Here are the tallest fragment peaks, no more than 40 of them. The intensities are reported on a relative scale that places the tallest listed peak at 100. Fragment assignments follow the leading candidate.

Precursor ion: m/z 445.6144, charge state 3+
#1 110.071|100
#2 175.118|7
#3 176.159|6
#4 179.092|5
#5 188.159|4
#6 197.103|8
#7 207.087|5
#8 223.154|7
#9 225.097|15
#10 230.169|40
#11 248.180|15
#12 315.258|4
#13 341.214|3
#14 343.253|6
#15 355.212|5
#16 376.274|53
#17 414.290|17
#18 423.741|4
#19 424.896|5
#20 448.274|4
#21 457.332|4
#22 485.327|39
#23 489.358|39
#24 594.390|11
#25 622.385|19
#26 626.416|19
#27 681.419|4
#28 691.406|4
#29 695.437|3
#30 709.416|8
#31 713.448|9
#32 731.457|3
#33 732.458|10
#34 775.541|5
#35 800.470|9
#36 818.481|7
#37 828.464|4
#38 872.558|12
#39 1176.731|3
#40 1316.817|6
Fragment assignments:
110.071,imm H
197.103,int HS-CO
207.087,int HS-H2O
225.097,int HS
230.169,intact tag
315.258,a1
343.253,b1
355.212,b5++
376.274,y1
414.290,b2
423.741,b6++
457.332,a3
485.327,b3
489.358,y2
594.390,a4
622.385,b4
626.416,y3
681.419,a5
691.406,b5-H2O
695.437,y4-H2O
709.416,b5
713.448,y4
828.464,b6-H2O
Candidates, best first:
1) [+229.1629]-IAAHSHIK[+229.1629]: very high
Mods: a TMT 6/10/11-plex tag on the N-terminus and a TMT 6/10/11-plex tag on K8
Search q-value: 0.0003
Species: Nematostella vectensis
Order not fixed by the main ion series: none

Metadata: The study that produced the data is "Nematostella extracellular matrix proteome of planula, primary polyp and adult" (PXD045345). The sample material stems from Nematostella vectensis. Sample details: material: decellularized mesoglea (extracellular matrix). Proteins were proteolysed with trypsin. Instrument: Q Exactive.